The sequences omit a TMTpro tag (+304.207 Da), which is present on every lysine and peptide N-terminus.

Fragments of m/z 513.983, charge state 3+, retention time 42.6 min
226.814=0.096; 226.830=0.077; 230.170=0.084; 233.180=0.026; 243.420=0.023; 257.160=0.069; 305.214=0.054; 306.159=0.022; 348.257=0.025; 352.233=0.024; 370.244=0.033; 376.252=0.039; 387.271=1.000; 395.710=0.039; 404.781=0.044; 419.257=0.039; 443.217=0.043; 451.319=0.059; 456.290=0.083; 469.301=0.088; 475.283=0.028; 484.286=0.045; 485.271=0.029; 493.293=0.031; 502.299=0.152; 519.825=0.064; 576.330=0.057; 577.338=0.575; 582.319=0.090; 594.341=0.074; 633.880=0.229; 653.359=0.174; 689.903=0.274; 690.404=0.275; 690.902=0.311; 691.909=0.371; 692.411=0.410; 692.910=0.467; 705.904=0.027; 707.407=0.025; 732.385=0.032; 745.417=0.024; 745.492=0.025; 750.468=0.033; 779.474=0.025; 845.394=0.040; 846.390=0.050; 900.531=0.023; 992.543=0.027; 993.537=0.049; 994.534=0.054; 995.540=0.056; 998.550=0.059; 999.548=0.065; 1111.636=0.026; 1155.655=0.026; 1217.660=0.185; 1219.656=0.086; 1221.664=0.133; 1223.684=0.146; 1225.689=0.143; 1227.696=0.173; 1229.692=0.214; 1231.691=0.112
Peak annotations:
257.16 y2-17
305.21 tag ion
348.26 a1
370.24 y3-17
376.25 b1
387.27 y3
404.78 b2^2
469.30 b3^2
484.29 y4-18
485.27 y4-17
502.30 y4
519.83 b4^2
577.34 b5^2
633.88 b6^2
732.39 y6
Peptide candidates:
1. AKETN[Deamidated]LVR | high
PTMs: deamidation on N5
Formula: C55[13C]14H120N14[15N]4O20
Monoisotopic mass: 1538.9277 Da
Share of listed intensity explained: 33%
Cleavages seen: 6 of 7
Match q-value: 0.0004
Source protein: Large ribosomal subunit protein bL19 (rplS, Q6ML99)
Position in protein: 2-9
Species: Bdellovibrio bacteriovorus

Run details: Enzymatic digestion was performed using trypsin. Analysis was carried out on Orbitrap Fusion Lumos.